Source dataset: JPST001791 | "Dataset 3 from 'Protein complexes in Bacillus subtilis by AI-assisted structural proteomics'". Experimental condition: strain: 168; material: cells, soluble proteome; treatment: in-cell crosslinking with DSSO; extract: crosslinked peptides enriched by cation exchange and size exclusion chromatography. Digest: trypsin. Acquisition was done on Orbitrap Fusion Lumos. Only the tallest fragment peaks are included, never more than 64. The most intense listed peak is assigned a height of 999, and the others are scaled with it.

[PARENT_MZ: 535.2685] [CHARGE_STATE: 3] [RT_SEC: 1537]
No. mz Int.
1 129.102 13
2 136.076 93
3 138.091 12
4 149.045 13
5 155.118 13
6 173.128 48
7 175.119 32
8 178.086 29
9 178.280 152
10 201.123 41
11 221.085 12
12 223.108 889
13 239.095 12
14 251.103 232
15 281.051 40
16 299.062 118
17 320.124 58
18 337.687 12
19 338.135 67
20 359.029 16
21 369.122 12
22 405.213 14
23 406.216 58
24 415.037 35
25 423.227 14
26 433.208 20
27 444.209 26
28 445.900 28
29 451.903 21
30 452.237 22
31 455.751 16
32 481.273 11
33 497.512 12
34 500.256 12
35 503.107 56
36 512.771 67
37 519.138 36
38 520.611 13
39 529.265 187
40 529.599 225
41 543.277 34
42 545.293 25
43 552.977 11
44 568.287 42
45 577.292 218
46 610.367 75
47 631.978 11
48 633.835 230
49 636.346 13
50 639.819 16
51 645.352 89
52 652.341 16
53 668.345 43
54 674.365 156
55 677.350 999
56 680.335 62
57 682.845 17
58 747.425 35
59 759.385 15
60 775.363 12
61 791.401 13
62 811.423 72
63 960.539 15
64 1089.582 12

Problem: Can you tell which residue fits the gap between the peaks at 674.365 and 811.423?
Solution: The peaks are 137.058 apart, matching histidine (H) with residue mass 137.059.

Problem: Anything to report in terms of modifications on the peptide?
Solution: Yes. Modification(s): oxidation on M10.

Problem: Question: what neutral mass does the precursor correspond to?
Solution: 1602.784 Da, i.e. (m/z − 1.00728) × 3.

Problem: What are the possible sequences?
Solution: SYSLENVHPM(+15.99)AALR (99%)

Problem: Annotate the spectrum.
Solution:
136.076,immonium Y
173.128,int. SL-CO
175.119,y1+
201.123,int. SL
223.108,a2+
251.103,b2+
320.124,b3-H2O+
337.687,y6++
338.135,b3+
406.216,y7++
433.208,b4-H2O+
444.209,int. SLEN
451.903,y12+++
452.237,y12+++ M+1
455.751,y8++
500.256,int. PM(+15.99)AAL
512.771,y9++
529.265,prec-H2O+++
529.599,prec-H2O+++ M+1
545.293,y10-CH4SO++
568.287,y10-H2O++
577.292,y10++
610.367,y6-CH4SO+
633.835,y11++
645.352,y12-CH4SO++
668.345,y12-H2O++
674.365,y6+
677.350,y12++
747.425,y7-CH4SO+
775.363,b7-H2O+
811.423,y7+
960.539,y9-CH4SO+
1089.582,y10-CH4SO+